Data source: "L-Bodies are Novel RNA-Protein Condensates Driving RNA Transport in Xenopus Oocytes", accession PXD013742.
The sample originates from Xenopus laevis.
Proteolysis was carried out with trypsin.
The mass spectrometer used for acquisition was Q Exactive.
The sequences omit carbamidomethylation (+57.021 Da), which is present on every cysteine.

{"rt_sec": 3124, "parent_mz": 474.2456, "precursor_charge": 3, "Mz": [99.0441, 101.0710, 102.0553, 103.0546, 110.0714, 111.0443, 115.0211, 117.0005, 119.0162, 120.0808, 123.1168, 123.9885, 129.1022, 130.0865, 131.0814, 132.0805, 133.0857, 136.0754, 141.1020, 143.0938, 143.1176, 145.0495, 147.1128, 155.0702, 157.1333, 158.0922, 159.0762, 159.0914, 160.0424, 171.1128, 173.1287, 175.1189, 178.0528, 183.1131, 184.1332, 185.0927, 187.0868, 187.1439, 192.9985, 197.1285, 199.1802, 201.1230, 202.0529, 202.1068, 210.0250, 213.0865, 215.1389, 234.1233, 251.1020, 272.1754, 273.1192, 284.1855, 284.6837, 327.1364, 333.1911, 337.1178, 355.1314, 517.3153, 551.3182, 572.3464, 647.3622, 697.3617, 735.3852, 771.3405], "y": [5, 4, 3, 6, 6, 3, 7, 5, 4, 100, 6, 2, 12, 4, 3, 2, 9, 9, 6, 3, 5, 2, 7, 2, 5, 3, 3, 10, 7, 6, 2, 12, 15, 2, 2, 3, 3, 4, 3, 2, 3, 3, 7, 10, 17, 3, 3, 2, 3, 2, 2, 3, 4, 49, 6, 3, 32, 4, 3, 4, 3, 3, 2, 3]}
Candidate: ASNFENLQALWK, 90%
Modifications: none | Share of listed intensity explained: 34% | Bond coverage: 5 of 11 | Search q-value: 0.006
Ions assigned: imm. Q at 101.0710, imm. E at 102.0553, imm. F at 120.0808, y1-18 at 129.1022, y1-17 at 130.0865, a2 at 131.0814, y1 at 147.1128, b2 at 159.0762, imm. W at 159.0914, b3 at 273.1192, y2 at 333.1911, y4 at 517.3153